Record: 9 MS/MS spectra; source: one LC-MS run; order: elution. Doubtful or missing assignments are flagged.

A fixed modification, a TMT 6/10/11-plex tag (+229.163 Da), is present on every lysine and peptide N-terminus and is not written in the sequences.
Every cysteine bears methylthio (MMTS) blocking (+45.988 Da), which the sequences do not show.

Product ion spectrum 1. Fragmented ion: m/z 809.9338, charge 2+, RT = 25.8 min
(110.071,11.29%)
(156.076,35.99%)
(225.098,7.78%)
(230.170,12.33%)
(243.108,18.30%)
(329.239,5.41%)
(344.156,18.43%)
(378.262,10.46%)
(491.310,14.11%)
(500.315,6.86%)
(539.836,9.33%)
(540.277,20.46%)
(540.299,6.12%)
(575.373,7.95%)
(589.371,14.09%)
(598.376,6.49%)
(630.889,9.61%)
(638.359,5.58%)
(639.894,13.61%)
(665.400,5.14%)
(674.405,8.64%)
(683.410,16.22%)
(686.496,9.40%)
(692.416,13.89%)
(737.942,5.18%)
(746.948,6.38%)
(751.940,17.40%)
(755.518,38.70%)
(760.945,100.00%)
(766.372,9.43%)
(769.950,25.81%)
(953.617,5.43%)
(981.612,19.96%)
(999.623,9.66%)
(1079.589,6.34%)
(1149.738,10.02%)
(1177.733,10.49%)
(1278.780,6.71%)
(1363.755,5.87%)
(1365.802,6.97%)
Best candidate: VKS(+79.97)PEPVTSH (almost certain)
Modifications: phosphorylation on S3
Theoretical neutral mass: 1617.8533 Da
Protein's organism: Mus musculus
Residues the ladder does not order: P4-E5, P6-V7
Marked peaks:
imm(H)	110.071
y1+	156.076
y2-H2O+	225.098
tag ion	230.170
y2+	243.108
b1+	329.239
y3+	344.156
b5-H3PO4++	491.310
b6-H3PO4++	539.836
y5+	540.277
b5++	540.299
b7-H3PO4++	589.371
b7++	638.359
b8-H3PO4++	639.894
b9-H3PO4++	683.410
b2+	686.496
b3-H3PO4+	755.518
parent-H3PO4++	760.945
y7+	766.372
b5-H3PO4+	981.612
b5+	1079.589
b7-H3PO4+	1177.733
b8-H3PO4+	1278.780
b9-H3PO4+	1365.802

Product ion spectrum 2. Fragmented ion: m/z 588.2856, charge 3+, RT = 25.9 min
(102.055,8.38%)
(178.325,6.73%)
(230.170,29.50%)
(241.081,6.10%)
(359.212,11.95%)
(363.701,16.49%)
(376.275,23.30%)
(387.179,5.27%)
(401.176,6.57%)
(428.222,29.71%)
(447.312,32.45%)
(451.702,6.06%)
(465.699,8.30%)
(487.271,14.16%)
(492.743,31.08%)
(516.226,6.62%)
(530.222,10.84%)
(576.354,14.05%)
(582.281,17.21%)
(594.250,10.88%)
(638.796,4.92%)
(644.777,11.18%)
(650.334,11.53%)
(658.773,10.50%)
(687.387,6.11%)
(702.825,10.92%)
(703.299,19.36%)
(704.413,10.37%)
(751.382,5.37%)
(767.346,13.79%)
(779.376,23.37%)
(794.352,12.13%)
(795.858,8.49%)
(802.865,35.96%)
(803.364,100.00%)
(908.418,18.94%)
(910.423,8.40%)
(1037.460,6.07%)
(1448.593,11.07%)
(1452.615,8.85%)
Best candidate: none found

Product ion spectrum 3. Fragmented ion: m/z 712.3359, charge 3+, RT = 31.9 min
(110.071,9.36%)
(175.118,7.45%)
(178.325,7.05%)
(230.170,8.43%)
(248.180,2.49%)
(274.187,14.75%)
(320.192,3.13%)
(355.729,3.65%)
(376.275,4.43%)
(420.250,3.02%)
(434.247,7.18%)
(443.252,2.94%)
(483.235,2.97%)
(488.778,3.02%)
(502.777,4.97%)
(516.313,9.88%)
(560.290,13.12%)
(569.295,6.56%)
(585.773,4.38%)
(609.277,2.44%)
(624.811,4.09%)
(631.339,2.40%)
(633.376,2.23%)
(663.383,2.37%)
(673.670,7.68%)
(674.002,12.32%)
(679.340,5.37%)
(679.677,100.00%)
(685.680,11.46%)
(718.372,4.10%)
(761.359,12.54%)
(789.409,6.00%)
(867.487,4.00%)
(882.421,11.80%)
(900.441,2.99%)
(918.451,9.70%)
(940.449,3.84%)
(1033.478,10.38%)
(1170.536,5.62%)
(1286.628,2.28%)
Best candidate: RS(+79.97)PSVEHDEASDLEVR (more likely than not); RSPS(+79.97)VEHDEASDLEVR (less likely)
The doubt is over which residue is modified.
Protein's organism: Mus musculus
Marked peaks (best match):
imm(H)	110.071
y1+	175.118
tag ion	230.170
y2+	274.187
b4-H3PO4++	320.192
b6-H3PO4++	434.247
b6++	483.235
b7-H3PO4++	502.777
y4+	516.313
b8-H3PO4++	560.290
y10++	585.773
b8++	609.277
b9-H3PO4++	624.811
y5+	631.339
parent-H3PO4+++	679.677
y6+	718.372
b12-H3PO4++	761.359
y7+	789.409
b6-H3PO4+	867.487
b14-H3PO4++	882.421
y8-H2O+	900.441
y8+	918.451
y9+	1033.478
y10+	1170.536

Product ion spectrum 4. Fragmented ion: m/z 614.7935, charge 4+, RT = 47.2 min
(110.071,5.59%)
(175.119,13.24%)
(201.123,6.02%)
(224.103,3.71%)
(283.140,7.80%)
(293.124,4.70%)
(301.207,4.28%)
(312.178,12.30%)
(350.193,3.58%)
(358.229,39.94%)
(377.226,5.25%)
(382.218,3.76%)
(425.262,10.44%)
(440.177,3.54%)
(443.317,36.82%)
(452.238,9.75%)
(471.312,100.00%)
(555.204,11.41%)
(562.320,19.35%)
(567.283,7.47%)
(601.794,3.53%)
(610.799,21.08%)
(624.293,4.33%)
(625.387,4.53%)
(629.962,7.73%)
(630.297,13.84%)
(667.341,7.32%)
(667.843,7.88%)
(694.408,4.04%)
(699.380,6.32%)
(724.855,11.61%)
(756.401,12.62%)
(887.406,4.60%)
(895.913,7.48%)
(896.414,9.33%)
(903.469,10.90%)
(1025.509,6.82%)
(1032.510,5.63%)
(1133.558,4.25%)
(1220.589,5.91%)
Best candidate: AGIPGS(+79.97)SEDLSTEFGHHIHR (more likely than not); AGIPGSS(+79.97)EDLSTEFGHHIHR (less likely)
The doubt is over which residue is modified.
Protein's organism: Mus musculus
Marked peaks (best match):
imm(H)	110.071
y1+	175.119
int LS	201.123
b1+	301.207
y2+	312.178
y5++	350.193
b2+	358.229
y3+	425.262
a3+	443.317
y7++	452.238
b3+	471.312
y4+	562.320
y9++	567.283
y10-H2O++	601.794
y10++	610.799
b5+	625.387
y11++	667.341
y11++ isotope	667.843
b6-H3PO4+	694.408
y5+	699.380
y12++	724.855
y6+	756.401
y16-H3PO4++	895.913
y16-H3PO4++ isotope	896.414
y7+	903.469
b9-H3PO4+	1025.509
y8+	1032.510
y9+	1133.558
y10+	1220.589

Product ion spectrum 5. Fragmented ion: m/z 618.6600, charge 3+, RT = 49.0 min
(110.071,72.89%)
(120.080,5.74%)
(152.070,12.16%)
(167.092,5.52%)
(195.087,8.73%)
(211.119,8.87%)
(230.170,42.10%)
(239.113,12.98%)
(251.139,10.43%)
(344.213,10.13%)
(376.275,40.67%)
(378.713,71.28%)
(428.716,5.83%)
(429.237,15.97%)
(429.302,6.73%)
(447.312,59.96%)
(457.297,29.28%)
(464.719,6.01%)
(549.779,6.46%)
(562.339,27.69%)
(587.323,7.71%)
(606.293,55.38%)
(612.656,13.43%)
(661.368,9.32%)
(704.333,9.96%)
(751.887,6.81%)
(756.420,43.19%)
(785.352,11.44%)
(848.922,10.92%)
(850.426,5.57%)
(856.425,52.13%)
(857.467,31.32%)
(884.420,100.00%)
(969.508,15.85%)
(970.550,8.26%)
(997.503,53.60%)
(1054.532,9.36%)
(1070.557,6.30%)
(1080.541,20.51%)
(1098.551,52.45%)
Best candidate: no peptide assigned

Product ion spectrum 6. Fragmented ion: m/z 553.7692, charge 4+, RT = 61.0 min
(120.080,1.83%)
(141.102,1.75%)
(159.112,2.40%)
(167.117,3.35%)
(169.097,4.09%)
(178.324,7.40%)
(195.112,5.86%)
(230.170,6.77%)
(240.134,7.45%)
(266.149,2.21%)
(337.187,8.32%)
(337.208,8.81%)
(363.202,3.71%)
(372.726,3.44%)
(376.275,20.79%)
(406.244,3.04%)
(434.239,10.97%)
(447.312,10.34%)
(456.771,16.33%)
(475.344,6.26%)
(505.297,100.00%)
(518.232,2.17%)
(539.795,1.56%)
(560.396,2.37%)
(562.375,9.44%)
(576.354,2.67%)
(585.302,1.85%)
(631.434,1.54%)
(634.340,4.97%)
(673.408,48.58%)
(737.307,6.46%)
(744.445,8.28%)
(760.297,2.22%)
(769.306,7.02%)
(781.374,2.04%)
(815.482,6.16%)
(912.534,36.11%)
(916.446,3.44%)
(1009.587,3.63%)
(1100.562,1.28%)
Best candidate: AAFDM(+15.99)FDADGGGDISVK and a sodium ion in place of a proton (+21.982 Da), position not fixed by the fragments (about even)
Marked peaks:
imm(F)	120.080
tag ion	230.170
y1+	376.275
y2+	475.344
y3+	562.375
y10++	585.302
b4+	634.340
b5+	781.374

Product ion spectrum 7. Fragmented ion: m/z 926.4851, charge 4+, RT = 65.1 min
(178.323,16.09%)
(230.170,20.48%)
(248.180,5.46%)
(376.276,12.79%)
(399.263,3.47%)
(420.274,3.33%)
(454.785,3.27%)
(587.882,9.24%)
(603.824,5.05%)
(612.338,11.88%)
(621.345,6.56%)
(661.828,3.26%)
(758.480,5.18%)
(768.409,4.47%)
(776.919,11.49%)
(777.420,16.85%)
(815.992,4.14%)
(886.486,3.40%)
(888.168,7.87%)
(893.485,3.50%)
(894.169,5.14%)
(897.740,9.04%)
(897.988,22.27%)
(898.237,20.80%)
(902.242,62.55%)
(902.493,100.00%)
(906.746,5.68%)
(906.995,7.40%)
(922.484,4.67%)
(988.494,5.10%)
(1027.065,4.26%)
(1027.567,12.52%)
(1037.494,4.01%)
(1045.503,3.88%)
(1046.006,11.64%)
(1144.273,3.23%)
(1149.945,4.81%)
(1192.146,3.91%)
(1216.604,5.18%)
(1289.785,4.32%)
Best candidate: LRPSRSAEDLTDGS(+79.97)YDDILN(+0.98)AEQLKK (about even); LRPSRS(+79.97)AEDLTDGSYDDILNAEQLKK with an M+1 precursor (less likely)
Marked peaks (best match):
tag ion	230.170
y1+	376.276
b5++	420.274
b6-H2O++	454.785
y6++	587.882
b9-H2O++	612.338
b9++	621.345
y9++	758.480
b12-H2O++	776.919
b12-H2O++ isotope	777.420
y10++	815.992
b17-H3PO4++	1045.503
y7+	1289.785

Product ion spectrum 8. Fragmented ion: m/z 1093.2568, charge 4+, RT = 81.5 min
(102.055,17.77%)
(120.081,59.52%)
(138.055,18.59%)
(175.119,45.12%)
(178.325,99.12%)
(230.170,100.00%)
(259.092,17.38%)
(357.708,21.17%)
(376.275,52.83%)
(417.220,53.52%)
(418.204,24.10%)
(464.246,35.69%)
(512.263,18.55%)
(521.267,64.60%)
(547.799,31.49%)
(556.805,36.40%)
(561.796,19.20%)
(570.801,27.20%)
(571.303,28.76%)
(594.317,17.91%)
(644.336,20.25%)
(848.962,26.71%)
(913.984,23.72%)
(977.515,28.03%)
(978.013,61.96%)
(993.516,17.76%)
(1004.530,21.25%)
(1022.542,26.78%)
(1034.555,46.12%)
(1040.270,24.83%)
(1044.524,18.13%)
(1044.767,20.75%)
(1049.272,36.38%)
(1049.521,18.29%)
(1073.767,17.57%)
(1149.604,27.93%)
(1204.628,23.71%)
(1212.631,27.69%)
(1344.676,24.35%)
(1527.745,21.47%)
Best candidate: RAGAEGSS(+79.97)NVFS(+79.97)MFDQTQIQEFKEAFTVIDQNR with an M+1 precursor (less likely); RAGAEGSS(+79.97)NVFS(+79.97)MFDQTQIQEFKEAFTVIDQN(+0.98)R (less likely); RAGAEGSS(+79.97)NVFSMFDQT(+79.97)QIQEFKEAFTVIDQNR with an M+1 precursor (less likely); RAGAEGS(+79.97)SNVFS(+79.97)MFDQTQIQEFKEAFTVIDQNR with an M+1 precursor (less likely)
Marked peaks (best match):
imm(E)	102.055
imm(F)	120.081
y1+	175.119
tag ion	230.170
b5++	357.708
y3+	417.220
b8-H3PO4++	464.246
b9-H3PO4++	521.267
b10-H3PO4++	570.801
b10-H3PO4++ isotope	571.303
b11-H3PO4++	644.336
y12++	848.962
y14++	977.515
y14++ isotope	978.013
y18++	1212.631

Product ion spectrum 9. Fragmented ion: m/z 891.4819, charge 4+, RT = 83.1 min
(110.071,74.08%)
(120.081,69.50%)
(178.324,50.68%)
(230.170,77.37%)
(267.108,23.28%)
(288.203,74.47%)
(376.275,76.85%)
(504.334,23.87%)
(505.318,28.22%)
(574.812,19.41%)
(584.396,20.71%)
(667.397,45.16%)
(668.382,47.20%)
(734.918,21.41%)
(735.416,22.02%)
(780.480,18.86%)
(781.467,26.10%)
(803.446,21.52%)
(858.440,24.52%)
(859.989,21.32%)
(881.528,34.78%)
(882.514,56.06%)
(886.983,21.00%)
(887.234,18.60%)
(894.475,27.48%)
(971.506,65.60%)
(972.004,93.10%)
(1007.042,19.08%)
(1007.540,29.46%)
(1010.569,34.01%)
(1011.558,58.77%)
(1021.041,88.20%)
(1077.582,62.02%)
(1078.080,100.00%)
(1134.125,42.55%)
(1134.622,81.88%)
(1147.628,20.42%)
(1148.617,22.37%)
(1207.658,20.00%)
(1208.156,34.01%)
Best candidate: QLLLTADDRVN(+0.98)PCIGGVILFHETLYEK (about even); QLLLTADDRVNPCIGGVILFHETLYEK with an M+1 precursor (less likely)
Either deamidation, or the instrument picked a heavier isotope.
Protein's organism: Mus musculus
Marked peaks (best match):
imm(H)	110.071
imm(F)	120.081
tag ion	230.170
int HE	267.108
y1+	376.275
y2+	505.318
y7++	574.812
b3+	584.396
y3+	668.382
b11++	735.416
y4+	781.467
b13++	858.440
y5+	882.514
parent-H2O++++	886.983
parent-NH3++++	887.234
b22+++	894.475
b16++	972.004
y6+	1011.558
b18++	1078.080
b19++	1134.622
y7+	1148.617
b20++	1208.156

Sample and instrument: Sampled organism(s): Mus musculus. The study asks how the natural compound Corylin delays aging in mice, using proteome, phosphoproteome and lysine acetylome profiling of quadriceps, kidney and liver from male and female mice. Young, aged, and aged Corylin-treated mice are compared, with samples multiplexed by TMT 10-plex labeling alongside a pooled reference channel. These runs are the phosphoproteome part. Proteins were cut into peptides with trypsin. Instrument | Orbitrap Fusion Lumos.